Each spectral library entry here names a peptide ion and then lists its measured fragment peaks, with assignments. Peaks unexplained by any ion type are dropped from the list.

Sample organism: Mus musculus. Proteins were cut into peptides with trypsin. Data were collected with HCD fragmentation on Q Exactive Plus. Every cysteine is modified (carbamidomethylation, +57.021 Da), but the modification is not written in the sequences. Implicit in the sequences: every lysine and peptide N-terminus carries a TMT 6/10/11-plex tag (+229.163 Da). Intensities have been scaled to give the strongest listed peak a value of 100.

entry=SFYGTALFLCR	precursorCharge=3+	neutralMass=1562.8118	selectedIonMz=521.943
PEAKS
120.080: 100 F immonium
136.075: 76 Y immonium
158.092: 14 y1-NH3
175.118: 50 y1
230.169: 60 whole tag
317.201: 38 b1
318.122: 39 y2-NH3
335.148: 29 y2
436.274: 22 a2
448.232: 55 y3
464.268: 80 b2
595.300: 90 y4
599.336: 14 a3
627.331: 36 b3
684.352: 49 b4
708.381: 35 y5
757.407: 14 a5
767.388: 37 b5-H2O
785.398: 30 b5
856.436: 18 b6
Estimated confidence: 99%

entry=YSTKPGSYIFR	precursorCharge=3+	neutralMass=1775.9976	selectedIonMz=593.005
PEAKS
120.080: 30 F immonium
136.075: 28 Y immonium
158.092: 10 y1-NH3
175.118: 56 y1
230.169: 100 whole tag
305.159: 9 y2-NH3
365.236: 7 a1
393.232: 8 b1
469.787: 19 b4++
590.340: 14 b7++
671.870: 21 b8++
692.885: 7 y10++
693.391: 10 y10++ isotope
839.436: 13 y7
Estimated confidence: 99%

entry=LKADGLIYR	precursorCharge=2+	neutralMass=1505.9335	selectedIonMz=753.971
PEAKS
136.075: 12 Y immonium
158.092: 9 y1-NH3
175.118: 58 y1
230.169: 69 whole tag
315.258: 9 a1
321.154: 13 y2-NH3
338.181: 7 y2
343.253: 11 b1
443.790: 24 b4++
472.301: 13 b5++
528.843: 27 b6++
585.385: 16 b7++
621.370: 100 y5
666.916: 8 b8++
700.510: 9 b2
745.460: 22 precursor-NH3++
807.432: 6 y7
886.573: 46 b4
1028.684: 7 a6
1056.676: 9 b6
1164.690: 6 y8
1169.758: 7 b7
Estimated confidence: 99%

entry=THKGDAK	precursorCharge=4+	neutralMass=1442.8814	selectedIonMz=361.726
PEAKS
110.071: 28 H immonium
230.169: 100 whole tag
234.641: 23 b2++
275.849: 5 b3+++
294.856: 7 b4+++
303.222: 5 a1
331.217: 14 b1
333.198: 18 b5+++
357.226: 2 precursor-H2O++++
357.475: 2 precursor-H2O++++ isotope
376.274: 21 y1
447.311: 21 y2
468.275: 2 b2
488.812: 8 y5++
499.294: 7 b5++
530.312: 4 int. KGD
562.338: 5 y3
619.359: 9 y4
Estimated confidence: 99%

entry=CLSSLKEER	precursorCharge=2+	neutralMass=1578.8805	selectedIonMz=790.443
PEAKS
175.118: 57 y1
230.169: 100 whole tag
304.160: 35 y2
362.204: 16 a1
390.200: 38 b1
590.315: 10 b3
659.343: 13 b4-H2O
677.343: 6 b4
781.441: 16 precursor-H2O++
781.932: 56 precursor-NH3++
1077.604: 10 y7
1190.691: 10 y8
1276.723: 11 b7
Estimated confidence: 99%